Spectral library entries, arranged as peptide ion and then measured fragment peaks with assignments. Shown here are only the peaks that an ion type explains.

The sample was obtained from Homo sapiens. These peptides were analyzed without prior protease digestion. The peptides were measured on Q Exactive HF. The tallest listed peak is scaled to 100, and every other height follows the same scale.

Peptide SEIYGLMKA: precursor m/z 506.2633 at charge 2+
84.045 1 imm. E-18
84.081 6 imm. K-17
86.097 70 imm. L/I
90.056 1 y1
102.055 5 imm. E
104.053 5 imm. M
136.076 11 imm. Y
189.087 59 a2
199.071 1 b2-18
200.139 4 y2-18
201.123 2 y2-17
215.139 2 internal EI-28
217.082 100 b2
218.150 27 y2
221.092 4 internal YG
243.134 10 internal EI
249.160 8 internal IY-28
260.143 23 internal MK
277.154 5 internal IY
302.153 2 internal GLM
312.157 2 b3-18
330.165 13 b3
334.176 32 internal IYG
349.190 16 y3
447.260 4 internal IYGL
462.273 2 y4
465.216 10 internal YGLM
519.296 38 y5
682.360 56 y6
795.444 29 y7
Confidence in the match: 99%

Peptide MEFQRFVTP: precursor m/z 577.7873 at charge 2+
84.045 13 imm. E-18
102.056 6 imm. E
104.053 40 imm. M
116.071 100 y1
120.081 23 imm. F
173.129 21 internal VT-28
199.108 7 y2-18
201.124 49 internal VT
217.118 36 y2
233.096 30 a2
261.090 23 b2
811.391 30 a6
839.383 12 b6
894.482 13 y7
910.458 18 a7
938.452 35 b7
1011.506 8 a8
1021.494 14 b8-18
1023.513 10 y8
1039.498 12 b8
Confidence in the match: 99%